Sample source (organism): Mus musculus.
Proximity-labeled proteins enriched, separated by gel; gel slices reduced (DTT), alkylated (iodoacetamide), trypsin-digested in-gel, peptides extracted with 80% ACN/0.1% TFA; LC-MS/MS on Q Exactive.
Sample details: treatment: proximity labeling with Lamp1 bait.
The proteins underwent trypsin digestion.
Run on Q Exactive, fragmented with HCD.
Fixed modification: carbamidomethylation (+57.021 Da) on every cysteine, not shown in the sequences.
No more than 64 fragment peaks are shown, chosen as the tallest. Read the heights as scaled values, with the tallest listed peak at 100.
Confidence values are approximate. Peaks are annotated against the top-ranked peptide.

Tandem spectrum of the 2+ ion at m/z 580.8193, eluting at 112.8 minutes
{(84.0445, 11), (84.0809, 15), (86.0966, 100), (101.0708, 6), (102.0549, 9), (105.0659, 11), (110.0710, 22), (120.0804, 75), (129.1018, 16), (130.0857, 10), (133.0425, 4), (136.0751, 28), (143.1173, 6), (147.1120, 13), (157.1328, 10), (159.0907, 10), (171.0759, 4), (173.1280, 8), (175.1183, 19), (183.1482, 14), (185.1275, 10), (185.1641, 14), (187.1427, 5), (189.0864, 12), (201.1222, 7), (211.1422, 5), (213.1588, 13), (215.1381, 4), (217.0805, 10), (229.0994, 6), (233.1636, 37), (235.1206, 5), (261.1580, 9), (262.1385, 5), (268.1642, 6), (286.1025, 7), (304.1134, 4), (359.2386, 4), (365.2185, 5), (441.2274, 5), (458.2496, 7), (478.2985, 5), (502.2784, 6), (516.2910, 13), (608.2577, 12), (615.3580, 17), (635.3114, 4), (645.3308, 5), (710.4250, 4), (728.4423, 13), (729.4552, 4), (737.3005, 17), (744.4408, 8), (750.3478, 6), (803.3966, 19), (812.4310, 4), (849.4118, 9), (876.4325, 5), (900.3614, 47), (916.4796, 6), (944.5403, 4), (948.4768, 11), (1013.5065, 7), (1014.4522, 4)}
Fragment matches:
147.1120,y1
744.4408,y6
944.5403,y8
217.0805,b2
304.1134,b3
129.1018,y1-H2O
130.0857,y1-NH3
286.1025,b3-H2O
189.0864,a2
84.0445,E-H2O immonium
84.0809,K-NH3 immonium
86.0966,L/I immonium
101.0708,Q immonium
102.0549,E immonium
159.0907,W immonium
Ranked matches:
  SESIWVQALK (90%)
Formula: C53H85N13O16; Cleavages seen: 4 of 9; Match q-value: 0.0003; From protein: Neurobeachin (Nbea, Q9EPN1); Organism: Mus musculus